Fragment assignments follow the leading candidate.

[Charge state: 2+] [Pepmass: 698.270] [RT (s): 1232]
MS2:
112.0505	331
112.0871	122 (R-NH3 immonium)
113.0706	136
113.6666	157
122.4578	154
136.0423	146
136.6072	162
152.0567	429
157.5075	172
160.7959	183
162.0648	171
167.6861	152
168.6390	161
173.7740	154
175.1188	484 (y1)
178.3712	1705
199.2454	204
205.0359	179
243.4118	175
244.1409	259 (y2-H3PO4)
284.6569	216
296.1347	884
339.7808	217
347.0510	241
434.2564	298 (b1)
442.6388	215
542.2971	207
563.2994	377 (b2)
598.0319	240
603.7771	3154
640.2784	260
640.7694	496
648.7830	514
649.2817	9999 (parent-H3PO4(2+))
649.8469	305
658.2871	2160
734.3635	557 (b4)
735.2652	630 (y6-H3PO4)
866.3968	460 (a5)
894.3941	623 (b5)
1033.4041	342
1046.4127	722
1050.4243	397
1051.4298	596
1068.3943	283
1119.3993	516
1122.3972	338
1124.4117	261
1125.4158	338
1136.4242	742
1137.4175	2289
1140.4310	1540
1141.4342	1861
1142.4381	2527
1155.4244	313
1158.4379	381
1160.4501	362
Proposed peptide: [+304.2071]-EENGC[+57.0215]C[+57.0215]S[+79.9663]R
Confidence in the match: 99%
Mods: a TMTpro tag on the N-terminus, carbamidomethylation on C5, carbamidomethylation on C6 and phosphorylation on S7
Chemical formula: C43[13C]7H84N15[15N]2O23PS2
Theoretical neutral mass: 1394.5281 Da
Cleavages seen: 5 of 7
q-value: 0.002
Source protein: N-alpha-acetyltransferase 38, NatC auxiliary subunit (Naa38, Q9D2U5)
Precursor neutral mass: 1394.525 Da
Order not shown by the fragments: N3-G4, C6-S7

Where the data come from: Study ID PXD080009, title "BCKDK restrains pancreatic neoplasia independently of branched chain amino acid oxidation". Sample source (organism): Mus musculus. Mouse pancreas tissue from a KRAS G12D PanIN model was analysed to study the role of BCKDK and BCKDH complex loss in pancreatic neoplasia. Phosphopeptides were enriched and quantified with TMT 16-plex labelling. The sample: material: pancreas tissue; extract: phosphopeptide enrichment (Fe-NTA). Digestion enzyme: trypsin. Acquisition: HCD on Orbitrap Fusion Lumos.